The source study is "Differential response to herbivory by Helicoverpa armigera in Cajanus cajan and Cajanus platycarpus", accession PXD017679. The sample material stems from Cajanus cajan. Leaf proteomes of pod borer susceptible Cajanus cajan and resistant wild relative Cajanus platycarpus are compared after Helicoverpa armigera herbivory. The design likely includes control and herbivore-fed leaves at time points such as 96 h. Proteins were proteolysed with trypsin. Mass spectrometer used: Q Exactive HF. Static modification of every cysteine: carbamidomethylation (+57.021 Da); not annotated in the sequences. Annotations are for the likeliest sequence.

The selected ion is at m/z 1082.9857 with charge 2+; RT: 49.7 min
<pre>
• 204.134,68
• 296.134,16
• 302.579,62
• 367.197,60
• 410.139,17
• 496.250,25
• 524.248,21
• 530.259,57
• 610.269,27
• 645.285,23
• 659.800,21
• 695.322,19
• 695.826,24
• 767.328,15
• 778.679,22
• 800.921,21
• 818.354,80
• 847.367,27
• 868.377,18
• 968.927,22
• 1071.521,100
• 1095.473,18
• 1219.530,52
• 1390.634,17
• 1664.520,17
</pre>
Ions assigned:
| m/z | ion |
|---|---|
| 204.13 | y2 |
| 296.13 | int. TGH |
| 367.20 | y3 |
| 410.14 | int. MDY |
| 496.25 | a5 |
| 524.25 | b5 |
| 530.26 | y4 |
| 610.27 | b11²⁺ |
| 645.29 | y5 |
| 659.80 | b12²⁺ |
| 695.32 | b13²⁺ |
| 695.83 | b13²⁺ 13C |
| 767.33 | b7 |
| 818.35 | b15²⁺ |
| 847.37 | y7 |
| 868.38 | b8 |
| 968.93 | y17²⁺ |
| 1219.53 | b11 |
Proposed peptide: VETGHQDTVHDVAMDYYGK [99%]
Modified residues: none
Error: +1.7 ppm
Intensity explained: 70%
Backbone bonds with an ion: 11 of 18
Precursor neutral mass: 2163.957 Da
Order taken from the database: V1-E2, T3-H5, Q6-D7, V9-D11, G18-K19